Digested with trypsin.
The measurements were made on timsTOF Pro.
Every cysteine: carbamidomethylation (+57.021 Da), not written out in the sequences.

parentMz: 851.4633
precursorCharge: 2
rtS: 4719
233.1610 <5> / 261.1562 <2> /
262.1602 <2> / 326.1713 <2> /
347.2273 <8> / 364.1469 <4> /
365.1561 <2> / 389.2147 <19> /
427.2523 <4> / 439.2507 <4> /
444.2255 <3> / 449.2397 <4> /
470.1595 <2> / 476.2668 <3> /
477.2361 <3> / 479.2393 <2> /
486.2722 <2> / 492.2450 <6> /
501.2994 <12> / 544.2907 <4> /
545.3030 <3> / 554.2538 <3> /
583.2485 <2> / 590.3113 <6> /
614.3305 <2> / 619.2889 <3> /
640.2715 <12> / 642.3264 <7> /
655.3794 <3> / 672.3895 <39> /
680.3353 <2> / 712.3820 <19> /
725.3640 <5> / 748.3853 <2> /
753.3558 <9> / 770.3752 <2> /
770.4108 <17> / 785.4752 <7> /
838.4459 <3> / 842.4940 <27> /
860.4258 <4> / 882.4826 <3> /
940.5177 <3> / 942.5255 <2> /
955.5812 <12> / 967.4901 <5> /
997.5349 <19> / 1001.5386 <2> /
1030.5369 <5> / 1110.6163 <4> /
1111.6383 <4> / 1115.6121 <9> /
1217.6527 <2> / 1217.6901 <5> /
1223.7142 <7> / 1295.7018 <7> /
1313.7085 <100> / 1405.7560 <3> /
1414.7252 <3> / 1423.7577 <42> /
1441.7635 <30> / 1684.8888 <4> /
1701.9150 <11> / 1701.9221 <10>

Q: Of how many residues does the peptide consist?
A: 15 residues long.

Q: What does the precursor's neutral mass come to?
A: It comes to 1700.912 Da, via (m/z − 1.00728) × 2.

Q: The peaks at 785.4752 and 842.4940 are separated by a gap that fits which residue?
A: The peaks are 57.0188 apart, matching glycine (G) with residue mass 57.0215.

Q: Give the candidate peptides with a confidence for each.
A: FIQPTCLGLPVEISK (confident, 99%)

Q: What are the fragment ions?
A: 347.2273: y3, 476.2668: y4, 672.3895: y6, 785.4752: y7, 842.4940: y8, 955.5812: y9, 1115.6121: y10, 1313.7085: y12, 1441.7635: y13, 261.1562: b2, 389.2147: b3, 486.2722: b4, 860.4258: b7, 1030.5369: b9, 1295.7018: y12-H2O, 1423.7577: y13-H2O, 712.3820: y13-H2O^2+, 233.1610: a2, 1701.9150: precursor, 326.1713: internal PVE, 439.2507: internal LPVE, 444.2255: internal CLGL, 642.3264: internal PTCLGL
Apparently also in the isolation window: YEALLLGGLPQEGLAR (2+), giving 364.1469: b3, 545.3030: y5, 590.3113: b5, 770.4108: y7, 940.5177: y9, 997.5349: y10, 1110.6163: y11